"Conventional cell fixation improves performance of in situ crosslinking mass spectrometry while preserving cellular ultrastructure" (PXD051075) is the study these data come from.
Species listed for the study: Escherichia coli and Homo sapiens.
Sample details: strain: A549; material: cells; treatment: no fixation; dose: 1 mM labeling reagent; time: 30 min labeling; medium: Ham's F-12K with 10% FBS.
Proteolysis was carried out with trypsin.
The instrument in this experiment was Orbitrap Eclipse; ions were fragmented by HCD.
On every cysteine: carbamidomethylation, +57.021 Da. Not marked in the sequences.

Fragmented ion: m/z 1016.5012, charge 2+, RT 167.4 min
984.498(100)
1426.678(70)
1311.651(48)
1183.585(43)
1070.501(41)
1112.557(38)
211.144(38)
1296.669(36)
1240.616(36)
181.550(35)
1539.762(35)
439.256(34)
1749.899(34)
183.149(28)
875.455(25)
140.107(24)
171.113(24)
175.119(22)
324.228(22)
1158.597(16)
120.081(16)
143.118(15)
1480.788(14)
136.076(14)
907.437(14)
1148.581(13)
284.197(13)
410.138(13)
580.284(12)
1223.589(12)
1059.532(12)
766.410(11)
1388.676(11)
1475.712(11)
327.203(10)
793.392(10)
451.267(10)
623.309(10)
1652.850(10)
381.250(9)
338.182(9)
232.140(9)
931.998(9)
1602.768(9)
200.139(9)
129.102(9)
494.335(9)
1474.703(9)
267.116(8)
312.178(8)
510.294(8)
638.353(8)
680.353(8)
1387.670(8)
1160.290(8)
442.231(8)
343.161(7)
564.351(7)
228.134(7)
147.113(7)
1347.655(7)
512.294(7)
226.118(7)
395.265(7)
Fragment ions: [(120.081, "immonium F"), (136.076, "immonium Y"), (175.119, "y1"), (232.140, "y2"), (267.116, "a2"), (327.203, "int. AAK[+56.0262]"), (410.138, "b3"), (442.231, "int. DAAK[+56.0262]"), (580.284, "y5"), (793.392, "y7"), (907.437, "y8"), (1070.501, "y9"), (1183.585, "y10"), (1296.669, "y11"), (1480.788, "y12"), (1539.762, "b13")]
Peptide: MYDAAK[+56.0262]LLYNNVSNFGR (probable, 90%)
PTMs: propionylation on K6
Molecular formula: C91H138N24O27S
Calculated mass: 2030.9884 Da
Precursor mass error: -0.3 ppm
Matched intensity: 26%
Cleavages seen: 11 of 16
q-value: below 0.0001
From protein: Clathrin heavy chain 1 (CLTC, Q00610)
Protein's organism: Homo sapiens